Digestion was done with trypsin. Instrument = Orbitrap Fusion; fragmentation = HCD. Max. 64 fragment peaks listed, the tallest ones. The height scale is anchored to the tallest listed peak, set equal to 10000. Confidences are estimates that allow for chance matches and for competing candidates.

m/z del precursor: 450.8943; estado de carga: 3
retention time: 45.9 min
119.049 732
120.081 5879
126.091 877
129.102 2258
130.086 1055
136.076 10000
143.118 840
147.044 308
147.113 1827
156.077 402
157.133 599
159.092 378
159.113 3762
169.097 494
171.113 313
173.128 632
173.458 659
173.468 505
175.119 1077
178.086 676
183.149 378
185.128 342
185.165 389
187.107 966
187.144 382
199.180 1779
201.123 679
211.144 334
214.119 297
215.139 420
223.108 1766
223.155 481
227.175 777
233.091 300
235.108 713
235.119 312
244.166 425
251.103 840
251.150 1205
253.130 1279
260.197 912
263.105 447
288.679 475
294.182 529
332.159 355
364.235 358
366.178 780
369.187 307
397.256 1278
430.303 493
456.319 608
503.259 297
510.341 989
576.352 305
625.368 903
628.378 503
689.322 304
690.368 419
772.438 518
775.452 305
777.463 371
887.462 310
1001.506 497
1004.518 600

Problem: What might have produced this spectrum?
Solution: YSVNDFDLHIK, near certain

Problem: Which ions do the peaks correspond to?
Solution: 120.081 = imm F, 129.102 = y1-H2O, 130.086 = y1-NH3, 136.076 = imm Y, 147.113 = y1, 159.113 = internal-SV-CO, 169.097 = internal-SV-H2O, 187.107 = internal-SV, 214.119 = internal-VN, 223.108 = a2, 223.155 = internal-LH-CO, 233.091 = b2-H2O, 235.108 = internal-DF-CO, 251.103 = b2, 251.150 = internal-LH, 260.197 = y2, 263.105 = internal-DF, 332.159 = b3-H2O, 364.235 = internal-LHI, 366.178 = internal-DLH, 397.256 = y3, 510.341 = y4, 625.368 = y5, 772.438 = y6, 887.462 = y7, 1001.506 = y8

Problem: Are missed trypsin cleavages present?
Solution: No missed sites.

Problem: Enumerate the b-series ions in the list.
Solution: b2.